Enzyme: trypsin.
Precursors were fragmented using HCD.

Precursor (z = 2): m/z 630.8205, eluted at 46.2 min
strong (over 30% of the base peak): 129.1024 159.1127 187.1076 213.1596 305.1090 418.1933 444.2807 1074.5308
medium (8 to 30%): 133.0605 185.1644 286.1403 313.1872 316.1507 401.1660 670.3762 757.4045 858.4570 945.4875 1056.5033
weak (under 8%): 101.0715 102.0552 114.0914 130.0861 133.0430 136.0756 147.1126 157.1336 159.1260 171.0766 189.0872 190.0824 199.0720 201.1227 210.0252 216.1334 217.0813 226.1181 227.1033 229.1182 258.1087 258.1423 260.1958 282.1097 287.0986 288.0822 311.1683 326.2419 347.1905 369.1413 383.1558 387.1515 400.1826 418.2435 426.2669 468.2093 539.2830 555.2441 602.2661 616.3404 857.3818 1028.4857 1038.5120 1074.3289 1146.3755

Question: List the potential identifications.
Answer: SVESTSPEPSKI [confident, 99%]

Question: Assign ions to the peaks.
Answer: 159.1127 is a2; 187.1076 is b2; 1074.5308 is y10; 444.2807 is y4; 313.1872 is internal PSK; 945.4875 is y9; 670.3762 is y6; 757.4045 is y7; 858.4570 is y8; 316.1507 is b3; 286.1403 is internal TSP; 102.0552 is immonium E; 229.1182 is internal VE; 260.1958 is y2; 216.1334 is internal SK; 217.0813 is internal ES; 114.0914 is y1-18; 201.1227 is internal VE-28; 227.1033 is internal PE; 189.0872 is internal ST; 539.2830 is internal PEPSK; 171.0766 is internal ST-18; 199.0720 is internal ES-18; 426.2669 is y4-18

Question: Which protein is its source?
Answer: Protein SON (SON, P18583), residues 278 to 289.

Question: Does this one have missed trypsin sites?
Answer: Yes, 1: after K11.